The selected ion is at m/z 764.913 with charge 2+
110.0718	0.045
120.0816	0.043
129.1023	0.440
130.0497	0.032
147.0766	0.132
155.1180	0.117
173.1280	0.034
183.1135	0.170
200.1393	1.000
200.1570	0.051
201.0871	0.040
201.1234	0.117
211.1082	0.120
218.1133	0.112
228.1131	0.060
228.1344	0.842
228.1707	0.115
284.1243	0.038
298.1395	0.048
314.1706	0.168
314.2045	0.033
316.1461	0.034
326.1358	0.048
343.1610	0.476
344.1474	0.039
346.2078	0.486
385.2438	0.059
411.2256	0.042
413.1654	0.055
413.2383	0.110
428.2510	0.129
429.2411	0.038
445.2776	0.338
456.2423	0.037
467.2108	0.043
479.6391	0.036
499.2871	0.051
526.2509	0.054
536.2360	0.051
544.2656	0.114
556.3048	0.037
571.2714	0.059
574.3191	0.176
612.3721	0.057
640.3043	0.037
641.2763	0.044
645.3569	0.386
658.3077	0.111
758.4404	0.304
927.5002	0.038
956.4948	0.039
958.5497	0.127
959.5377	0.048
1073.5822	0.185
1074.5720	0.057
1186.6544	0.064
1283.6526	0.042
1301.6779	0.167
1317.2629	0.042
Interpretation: NLDLDSIIAEVKAQ
Conf.: very high, 99%
Molecular formula: C66H113N17O24 | Calculated mass: 1527.8144 Da | Share of listed intensity explained: 76% | Measured neutral mass: 1527.811 Da | Specificity: one end was not made by the enzyme | Stretches of unproven order: N1-L2
Peak labels:
  130.05 y(1)-NH3
  147.08 y(1)
  173.13 internal-SI-CO
  183.11 internal-SI-H2O
  200.14 a(2)
  201.09 y(2)-NH3
  201.12 internal-SI
  211.11 b(2)-NH3
  218.11 y(2)
  228.13 b(2)
  228.17 internal-VK
  314.17 internal-IAE
  314.20 internal-SII
  326.14 b(3)-NH3
  343.16 b(3)
  344.15 internal-DLD
  346.21 y(3)
  385.24 internal-SIIA
  413.24 internal-IAEV
  428.25 y(4)-NH3
  445.28 y(4)
  456.24 b(4)
  556.30 y(5)-H2O
  571.27 b(5)
  574.32 y(5)
  641.28 b(6)-NH3
  645.36 y(6)
  658.31 b(6)
  758.44 y(7)
  958.55 y(9)
  1073.58 y(10)
  1186.65 y(11)

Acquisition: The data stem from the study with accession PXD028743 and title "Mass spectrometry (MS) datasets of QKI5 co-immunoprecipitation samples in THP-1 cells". Organism(s): Homo sapiens. Experimental condition: strain: THP-1; material: nuclear lysate; treatment: IgG control immunoprecipitation. The peptides come from proteins digested with trypsin. Tandem mass spectra were obtained on Q Exactive by means of HCD fragmentation.